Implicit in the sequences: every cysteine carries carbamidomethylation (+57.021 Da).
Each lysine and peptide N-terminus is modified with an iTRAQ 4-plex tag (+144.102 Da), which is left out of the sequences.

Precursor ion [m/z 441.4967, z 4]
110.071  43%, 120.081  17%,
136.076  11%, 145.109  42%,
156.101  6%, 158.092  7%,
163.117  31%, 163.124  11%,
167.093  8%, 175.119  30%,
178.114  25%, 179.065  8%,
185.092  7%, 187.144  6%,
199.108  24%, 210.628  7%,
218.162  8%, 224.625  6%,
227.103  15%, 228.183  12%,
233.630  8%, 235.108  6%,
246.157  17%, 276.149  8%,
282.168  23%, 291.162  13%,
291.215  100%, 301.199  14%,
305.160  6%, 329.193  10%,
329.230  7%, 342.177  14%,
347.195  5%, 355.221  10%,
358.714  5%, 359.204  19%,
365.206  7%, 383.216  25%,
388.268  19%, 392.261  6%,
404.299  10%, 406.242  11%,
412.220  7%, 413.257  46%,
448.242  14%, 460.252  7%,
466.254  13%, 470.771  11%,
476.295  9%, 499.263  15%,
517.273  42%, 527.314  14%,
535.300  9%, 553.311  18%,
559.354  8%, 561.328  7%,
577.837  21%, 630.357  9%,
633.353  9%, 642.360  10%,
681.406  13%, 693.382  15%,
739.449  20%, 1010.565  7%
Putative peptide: THPETLDKFDK, 0.99
Formula: C71[13C]9H127N18[15N]3O23
Calculated monoisotopic mass: 1761.9627 Da
Mass error: -2.8 ppm
Cleavages seen: 10 of 10
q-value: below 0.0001
Protein: Myoglobin (Mb, P04247)
Protein's organism: Mus musculus
Measured neutral mass: 1761.958 Da
Labelled peaks: y1 291.215, y2 406.242, y3 553.311, y4++ 413.257, y5++ 470.771, y6++ 527.314, y7++ 577.837, y8++ 642.360, b1 246.157, b2 383.216, b4++ 305.160, y3-H2O 535.300, y8-H2O++ 633.353, b2-H2O 365.206, a1 218.162, a2 355.221, H immonium 110.071, F immonium 120.081, tag ion 145.109

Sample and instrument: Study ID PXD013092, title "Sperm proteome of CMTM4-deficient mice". organism=Mus musculus. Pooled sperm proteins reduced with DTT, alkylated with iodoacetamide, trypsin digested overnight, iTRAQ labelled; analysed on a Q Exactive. The sample: material: sperm; itraq mix: Cmtm4 knockout and wild type. Proteolysis: trypsin. The mass spectrometer used for acquisition was Q Exactive.